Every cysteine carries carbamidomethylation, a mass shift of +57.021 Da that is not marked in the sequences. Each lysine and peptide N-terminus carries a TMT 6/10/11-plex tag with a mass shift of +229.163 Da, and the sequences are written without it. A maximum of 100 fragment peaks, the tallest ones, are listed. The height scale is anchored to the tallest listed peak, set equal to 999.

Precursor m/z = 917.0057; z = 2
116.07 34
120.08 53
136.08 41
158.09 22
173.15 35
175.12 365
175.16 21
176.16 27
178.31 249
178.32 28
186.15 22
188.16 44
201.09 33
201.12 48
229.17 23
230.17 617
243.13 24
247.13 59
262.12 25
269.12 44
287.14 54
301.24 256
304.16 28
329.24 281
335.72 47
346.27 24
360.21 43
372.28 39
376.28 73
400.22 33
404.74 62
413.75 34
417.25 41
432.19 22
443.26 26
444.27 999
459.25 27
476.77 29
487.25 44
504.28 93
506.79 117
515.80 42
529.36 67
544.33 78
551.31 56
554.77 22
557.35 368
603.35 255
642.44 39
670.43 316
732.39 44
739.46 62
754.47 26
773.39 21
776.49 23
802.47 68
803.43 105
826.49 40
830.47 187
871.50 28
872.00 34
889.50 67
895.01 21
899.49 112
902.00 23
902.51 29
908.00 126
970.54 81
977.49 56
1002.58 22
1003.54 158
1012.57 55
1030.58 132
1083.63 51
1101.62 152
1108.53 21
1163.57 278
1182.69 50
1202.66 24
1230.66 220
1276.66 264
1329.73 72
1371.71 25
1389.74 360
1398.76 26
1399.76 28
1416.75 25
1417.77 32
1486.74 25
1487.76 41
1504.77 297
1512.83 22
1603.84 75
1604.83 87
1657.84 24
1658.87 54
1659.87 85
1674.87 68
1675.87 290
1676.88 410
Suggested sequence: VDILCSLAEVSLER
Estimated probability: 0.99
Formula: C76[13C]4H138N19[15N]O26S
Mass error: +2.8 ppm
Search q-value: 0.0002
Measured neutral mass: 1831.997 Da
Explained peaks:
y1-NH3	158.09
y1	175.12
int. AE	201.09
int. SL	201.12
whole tag	230.17
int. LE	243.13
y2-NH3	287.14
a1	301.24
y2	304.16
b1	329.24
y3-NH3	400.22
y3	417.25
int. CSLA	432.19
b2	444.27
y4-NH3	487.25
y4	504.28
a3	529.36
b3	557.35
y5	603.35
a4	642.44
b4	670.43
y6	732.39
a5	802.47
y7	803.43
b5	830.47
b6-H2O	899.49
precursor-H2O(2+)	908.00
a7	1002.58
y9	1003.54
b7-H2O	1012.57
b7	1030.58
b8	1101.62
y10	1163.57
a9	1202.66
b9	1230.66
y11	1276.66
b10	1329.73
y12	1389.74
b11-H2O	1398.76
b11-H2O 13C	1399.76
b11	1416.75
b11 13C	1417.77
y13	1504.77

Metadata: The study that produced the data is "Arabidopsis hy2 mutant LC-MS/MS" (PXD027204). Source species: Arabidopsis thaliana. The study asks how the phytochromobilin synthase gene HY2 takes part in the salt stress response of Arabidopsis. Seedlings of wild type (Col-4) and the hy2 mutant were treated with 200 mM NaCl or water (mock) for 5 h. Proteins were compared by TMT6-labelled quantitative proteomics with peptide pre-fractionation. Experimental condition: strain: Col-4; material: seedlings; genotype: wild type; medium: half-strength Murashige and Skoog, 1% sucrose, agar; fraction: 5. enzyme=trypsin. Peptides were fragmented with HCD and the spectra were recorded on Orbitrap Fusion Lumos.